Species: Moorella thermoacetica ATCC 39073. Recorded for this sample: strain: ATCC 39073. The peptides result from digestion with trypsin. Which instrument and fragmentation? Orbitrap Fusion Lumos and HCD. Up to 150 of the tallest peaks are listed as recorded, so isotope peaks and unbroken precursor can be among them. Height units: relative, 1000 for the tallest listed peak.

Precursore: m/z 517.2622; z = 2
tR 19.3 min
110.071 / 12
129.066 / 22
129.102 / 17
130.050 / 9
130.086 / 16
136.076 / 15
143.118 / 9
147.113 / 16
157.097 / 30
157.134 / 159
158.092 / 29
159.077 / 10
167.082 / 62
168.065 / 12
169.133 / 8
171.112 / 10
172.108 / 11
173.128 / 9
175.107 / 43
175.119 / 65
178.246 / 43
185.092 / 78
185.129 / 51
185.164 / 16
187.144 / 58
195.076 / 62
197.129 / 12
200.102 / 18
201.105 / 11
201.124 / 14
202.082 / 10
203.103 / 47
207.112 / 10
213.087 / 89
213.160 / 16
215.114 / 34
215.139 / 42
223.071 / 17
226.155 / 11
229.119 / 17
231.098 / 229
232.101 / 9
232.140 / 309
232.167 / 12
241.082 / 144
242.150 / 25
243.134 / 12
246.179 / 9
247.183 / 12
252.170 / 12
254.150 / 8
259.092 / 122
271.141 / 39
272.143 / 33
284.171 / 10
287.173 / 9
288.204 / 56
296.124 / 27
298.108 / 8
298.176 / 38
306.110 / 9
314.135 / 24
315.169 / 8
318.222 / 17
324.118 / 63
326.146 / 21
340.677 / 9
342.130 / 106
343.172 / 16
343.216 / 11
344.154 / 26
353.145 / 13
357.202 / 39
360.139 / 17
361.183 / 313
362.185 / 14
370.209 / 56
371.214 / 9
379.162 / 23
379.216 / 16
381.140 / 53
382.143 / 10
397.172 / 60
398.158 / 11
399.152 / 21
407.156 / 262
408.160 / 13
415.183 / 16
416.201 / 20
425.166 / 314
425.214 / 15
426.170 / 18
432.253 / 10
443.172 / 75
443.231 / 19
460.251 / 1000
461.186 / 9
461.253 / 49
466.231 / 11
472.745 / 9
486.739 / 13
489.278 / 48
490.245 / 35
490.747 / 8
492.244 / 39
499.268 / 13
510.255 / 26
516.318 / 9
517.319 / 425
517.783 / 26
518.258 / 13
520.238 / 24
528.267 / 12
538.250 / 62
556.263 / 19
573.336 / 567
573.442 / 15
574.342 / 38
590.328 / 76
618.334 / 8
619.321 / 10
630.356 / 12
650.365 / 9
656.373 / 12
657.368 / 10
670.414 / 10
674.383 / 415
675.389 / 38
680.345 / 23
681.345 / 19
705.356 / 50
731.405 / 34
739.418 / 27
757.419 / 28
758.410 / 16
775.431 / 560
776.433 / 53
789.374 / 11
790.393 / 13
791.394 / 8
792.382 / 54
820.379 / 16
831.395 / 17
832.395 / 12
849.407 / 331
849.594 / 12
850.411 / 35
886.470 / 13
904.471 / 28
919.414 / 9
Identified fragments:
y1 +R 175.119
y2 +G 232.140
y3 +E 361.183
y4 +V 460.251
y5 +I 573.336
y5^2 287.173
y6 +T 674.383
y7 +T 775.431
y8 +E 904.471
b2 +EE 259.092
b3 +T 360.139
b4 +T 461.186
y1-17 158.092
y2-17 215.114
y3-18 343.172
y3-17 344.154
y6-18 656.373
y7-18 757.419
y7-17 758.410
y7-18^2 379.216
y8-18 886.470
b2-18 241.082
b3-18 342.130
b5-18 556.263
a2 231.098
TT-28 internal 175.107
TT-18 internal 185.092
IV-28 internal 185.164
TI-28 internal 187.144
TI-18 internal 197.129
VE-28 internal 201.124
TT internal 203.103
IV internal 213.160
TI internal 215.139
VE internal 229.119
a2 13C 232.101
y3 13C 362.185
y4 13C 461.253
y5 13C 574.342
y6 13C 675.389
y7 13C 776.433
Suggested sequence: EETTIVEGR 0.99
PTMs: none
Molecular formula: C42H72N12O18
Calculated mass: 1032.5088 Da
Backbone bonds with an ion: 8 of 8
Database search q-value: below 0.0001
Measured neutral mass: 1032.510 Da